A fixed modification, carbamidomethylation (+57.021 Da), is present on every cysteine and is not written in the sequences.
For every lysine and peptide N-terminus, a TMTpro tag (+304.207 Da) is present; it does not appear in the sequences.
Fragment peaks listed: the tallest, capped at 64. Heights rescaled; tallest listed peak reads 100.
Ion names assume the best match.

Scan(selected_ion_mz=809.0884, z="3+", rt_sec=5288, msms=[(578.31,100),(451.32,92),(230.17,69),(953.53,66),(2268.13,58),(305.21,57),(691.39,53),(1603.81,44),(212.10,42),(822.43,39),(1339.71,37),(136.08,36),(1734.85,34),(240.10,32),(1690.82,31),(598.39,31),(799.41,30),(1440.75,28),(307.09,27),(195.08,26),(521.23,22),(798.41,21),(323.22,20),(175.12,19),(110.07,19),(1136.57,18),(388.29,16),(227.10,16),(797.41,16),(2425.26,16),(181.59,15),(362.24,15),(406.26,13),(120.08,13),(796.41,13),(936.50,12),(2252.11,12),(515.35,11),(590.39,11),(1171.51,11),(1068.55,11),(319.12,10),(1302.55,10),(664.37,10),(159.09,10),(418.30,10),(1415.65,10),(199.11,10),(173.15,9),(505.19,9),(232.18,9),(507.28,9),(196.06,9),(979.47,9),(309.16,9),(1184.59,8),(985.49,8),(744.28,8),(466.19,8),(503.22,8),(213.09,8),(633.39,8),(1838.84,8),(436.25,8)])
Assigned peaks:
451.32 → y1 +K
953.53 → y4 +CWR
1068.55 → y5 +D
1339.71 → y8 +GTL
1440.75 → y9 +T
1603.81 → y10 +Y
1734.85 → y11 +M
362.24 → b1 +G
578.31 → b3 +TD
691.39 → b4 +I
822.43 → b5 +M
985.49 → b6 +Y
590.39 → y2-NH3
936.50 → y4-NH3
503.22 → int(CWR)
136.08 → imm. Y
159.09 → imm. W
305.21 → whole tag
Interpretation: GTDIMYTGTLDCWRK
P(correct): 0.99
Other candidates: none in contention
Mods: only the fixed ones
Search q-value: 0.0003
Protein match: ADP/ATP translocase 2 (Slc25a5, P51881)
Position in protein: 246-260
Organism: Mus musculus
Observed mass: 2424.243 Da

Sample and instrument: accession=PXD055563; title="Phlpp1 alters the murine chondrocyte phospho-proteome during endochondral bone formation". The analysed material came from Mus musculus. The enzyme used for digestion was trypsin. The experiment used Orbitrap Fusion Lumos as its mass spectrometer.